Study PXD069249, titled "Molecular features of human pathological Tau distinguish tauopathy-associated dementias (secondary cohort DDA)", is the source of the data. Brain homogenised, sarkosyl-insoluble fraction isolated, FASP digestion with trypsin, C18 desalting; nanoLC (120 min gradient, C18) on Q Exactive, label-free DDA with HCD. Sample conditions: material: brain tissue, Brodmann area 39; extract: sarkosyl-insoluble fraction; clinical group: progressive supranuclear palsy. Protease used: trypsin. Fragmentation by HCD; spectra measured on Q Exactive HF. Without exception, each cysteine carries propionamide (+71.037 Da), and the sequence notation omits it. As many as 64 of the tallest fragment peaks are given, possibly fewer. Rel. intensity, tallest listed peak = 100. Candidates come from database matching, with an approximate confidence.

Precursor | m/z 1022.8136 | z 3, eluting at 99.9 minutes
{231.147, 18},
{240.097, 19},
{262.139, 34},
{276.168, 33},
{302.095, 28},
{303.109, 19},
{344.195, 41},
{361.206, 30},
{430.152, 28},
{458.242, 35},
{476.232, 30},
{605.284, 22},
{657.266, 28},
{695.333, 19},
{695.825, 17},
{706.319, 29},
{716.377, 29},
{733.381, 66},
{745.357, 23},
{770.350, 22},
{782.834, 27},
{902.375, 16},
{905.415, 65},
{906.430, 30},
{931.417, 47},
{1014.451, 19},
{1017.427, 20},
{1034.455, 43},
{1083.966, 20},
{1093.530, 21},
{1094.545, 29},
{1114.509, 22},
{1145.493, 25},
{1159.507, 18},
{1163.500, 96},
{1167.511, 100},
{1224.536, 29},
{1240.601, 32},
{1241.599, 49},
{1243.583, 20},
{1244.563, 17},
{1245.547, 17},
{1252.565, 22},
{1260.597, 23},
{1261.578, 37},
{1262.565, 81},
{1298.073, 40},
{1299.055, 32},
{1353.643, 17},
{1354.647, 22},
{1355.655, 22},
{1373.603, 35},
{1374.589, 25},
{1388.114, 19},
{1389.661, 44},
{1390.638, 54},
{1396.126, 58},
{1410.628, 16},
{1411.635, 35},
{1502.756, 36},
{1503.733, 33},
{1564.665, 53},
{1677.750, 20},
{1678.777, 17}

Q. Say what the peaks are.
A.
262.139 y_2+
276.168 b_2+
302.095 EGD internal
303.109 CQ internal
344.195 FPV internal
361.206 y_3+
476.232 y_4+
605.284 y_5+
657.266 PATEEE internal
695.333 b_12++
695.825 y_12++
716.377 b_6-NH3+
733.381 y_6+
782.834 y_13++
905.415 y_8+
1017.427 y_9-NH3+
1034.455 y_9+
1145.493 y_10-H2O+
1163.500 y_10+
1167.511 b_20++
1224.536 y_21++
1243.583 b_11-NH3+
1244.563 y_11-H2O+
1245.547 y_11-NH3+
1260.597 b_11+
1262.565 y_11+
1298.073 y_22++
1373.603 y_12-NH3+
1389.661 b_12+
1390.638 y_12+
1396.126 y_24++
1502.756 b_13+
1564.665 y_13+
1677.750 y_14+

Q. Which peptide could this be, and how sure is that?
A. KFPVFNPATEEELCQVEEGDKEDVDK
How sure: 99%

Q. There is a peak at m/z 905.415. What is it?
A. The ion observed at m/z 905.415 is y_8+. It represents the last 8 residues (GDKEDVDK), charge 1+.

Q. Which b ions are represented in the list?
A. b2, b11, b12, b13 and b20.